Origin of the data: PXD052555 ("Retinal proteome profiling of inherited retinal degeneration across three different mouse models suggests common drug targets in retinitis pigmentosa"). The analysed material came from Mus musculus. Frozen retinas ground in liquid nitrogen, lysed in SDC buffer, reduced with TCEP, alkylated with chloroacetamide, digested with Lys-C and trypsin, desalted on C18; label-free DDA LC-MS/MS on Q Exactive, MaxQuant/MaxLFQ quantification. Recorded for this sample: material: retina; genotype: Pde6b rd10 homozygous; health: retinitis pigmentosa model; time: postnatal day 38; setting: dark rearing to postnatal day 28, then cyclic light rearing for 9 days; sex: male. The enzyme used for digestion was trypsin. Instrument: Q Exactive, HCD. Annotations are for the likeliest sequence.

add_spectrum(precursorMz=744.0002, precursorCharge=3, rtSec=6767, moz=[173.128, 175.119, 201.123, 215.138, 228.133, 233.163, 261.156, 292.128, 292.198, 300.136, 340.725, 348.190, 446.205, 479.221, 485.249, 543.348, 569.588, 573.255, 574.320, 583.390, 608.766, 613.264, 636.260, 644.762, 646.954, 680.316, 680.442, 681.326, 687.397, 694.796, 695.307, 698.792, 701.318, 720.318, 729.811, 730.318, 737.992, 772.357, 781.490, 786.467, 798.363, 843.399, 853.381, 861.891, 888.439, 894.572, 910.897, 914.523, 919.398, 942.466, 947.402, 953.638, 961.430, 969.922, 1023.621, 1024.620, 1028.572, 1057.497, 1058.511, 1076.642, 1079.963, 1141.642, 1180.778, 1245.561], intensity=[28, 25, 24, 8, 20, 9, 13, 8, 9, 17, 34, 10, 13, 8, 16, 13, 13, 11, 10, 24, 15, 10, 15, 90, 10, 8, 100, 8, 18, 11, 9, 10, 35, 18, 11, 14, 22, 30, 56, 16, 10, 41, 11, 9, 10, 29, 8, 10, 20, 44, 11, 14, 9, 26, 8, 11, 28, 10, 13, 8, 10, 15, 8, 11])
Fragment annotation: no assignments
Proposed sequence: unidentified